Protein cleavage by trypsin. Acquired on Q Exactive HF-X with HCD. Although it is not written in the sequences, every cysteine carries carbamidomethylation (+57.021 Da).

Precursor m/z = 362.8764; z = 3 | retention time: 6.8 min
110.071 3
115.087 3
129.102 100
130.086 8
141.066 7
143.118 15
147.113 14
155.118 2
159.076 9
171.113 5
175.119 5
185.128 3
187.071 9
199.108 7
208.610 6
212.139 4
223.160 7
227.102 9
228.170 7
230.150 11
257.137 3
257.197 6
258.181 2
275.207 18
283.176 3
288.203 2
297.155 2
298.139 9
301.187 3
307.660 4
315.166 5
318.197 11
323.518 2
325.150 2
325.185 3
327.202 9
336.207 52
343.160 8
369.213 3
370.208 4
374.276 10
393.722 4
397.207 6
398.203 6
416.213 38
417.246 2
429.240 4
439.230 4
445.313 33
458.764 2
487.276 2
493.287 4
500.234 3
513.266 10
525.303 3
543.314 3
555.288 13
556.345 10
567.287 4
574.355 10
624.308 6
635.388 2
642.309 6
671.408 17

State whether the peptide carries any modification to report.
Negative.

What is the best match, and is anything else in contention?
TKADPEAVKK
Certainty: almost certain

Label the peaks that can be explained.
147.113: y1
275.207: y2
374.276: y3
445.313: y4
223.160: y4(2+)
574.355: y5
671.408: y6
336.207: y6(2+)
393.722: y7(2+)
429.240: y8(2+)
493.287: y9(2+)
230.150: b2
301.187: b3
416.213: b4
208.610: b4(2+)
513.266: b5
257.137: b5(2+)
642.309: b6
129.102: y1-H2O
130.086: y1-NH3
257.197: y2-H2O
258.181: y2-NH3
556.345: y5-H2O
327.202: y6-H2O(2+)
212.139: b2-H2O
283.176: b3-H2O
398.203: b4-H2O
143.118: int. AV-CO
159.076: int. AD-CO
171.113: int. AV
187.071: int. AD
199.108: int. PE-CO
227.102: int. PE
228.170: int. VK
298.139: int. PEA
315.166: int. KAD
397.207: int. PEAV
525.303: int. PEAVK

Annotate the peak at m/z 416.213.
m/z 416.213 = b4; the first 4 residues (TKAD), charge 1+.

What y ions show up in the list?
y1, y2, y3, y4, y5, y6, y7, y8 and y9.

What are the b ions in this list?
b2, b3, b4, b5 and b6.